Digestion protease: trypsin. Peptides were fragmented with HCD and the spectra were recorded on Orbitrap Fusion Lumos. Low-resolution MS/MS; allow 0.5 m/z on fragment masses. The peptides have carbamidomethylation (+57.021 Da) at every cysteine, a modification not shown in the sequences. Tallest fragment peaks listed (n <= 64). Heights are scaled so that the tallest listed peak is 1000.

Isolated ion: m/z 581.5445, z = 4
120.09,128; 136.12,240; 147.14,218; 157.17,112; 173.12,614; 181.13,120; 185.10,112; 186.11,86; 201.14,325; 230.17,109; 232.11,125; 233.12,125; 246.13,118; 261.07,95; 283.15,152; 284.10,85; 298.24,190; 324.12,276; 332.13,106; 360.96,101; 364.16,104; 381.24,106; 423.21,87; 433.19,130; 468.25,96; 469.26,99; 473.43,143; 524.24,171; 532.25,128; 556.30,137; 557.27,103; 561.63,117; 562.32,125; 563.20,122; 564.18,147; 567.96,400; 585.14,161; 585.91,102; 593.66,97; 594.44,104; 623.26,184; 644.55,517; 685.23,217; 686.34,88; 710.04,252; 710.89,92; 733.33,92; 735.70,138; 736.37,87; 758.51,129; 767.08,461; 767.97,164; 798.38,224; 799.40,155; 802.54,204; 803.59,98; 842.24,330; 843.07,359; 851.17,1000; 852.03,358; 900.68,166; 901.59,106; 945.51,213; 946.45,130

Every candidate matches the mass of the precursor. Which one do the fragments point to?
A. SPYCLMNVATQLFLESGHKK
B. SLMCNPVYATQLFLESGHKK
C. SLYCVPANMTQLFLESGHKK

C

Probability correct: 99%
Ion assignments: F immonium = 120.09; Y immonium = 136.12; y1 = 147.14; a2 = 173.12; b2 = 201.14; b3 = 364.16; y4 = 469.26; y8++ = 473.43; b4 = 524.24; y5 = 556.30; y15+++ = 567.96; b5 = 623.26; y11++ = 644.55; y6 = 685.23; y6 13C = 686.34; y12++ = 710.04; y13++ = 767.08; y7 = 798.38; y14++ = 802.54; y15++ = 851.17; y16++ = 900.68; y8 = 945.51; y8 13C = 946.45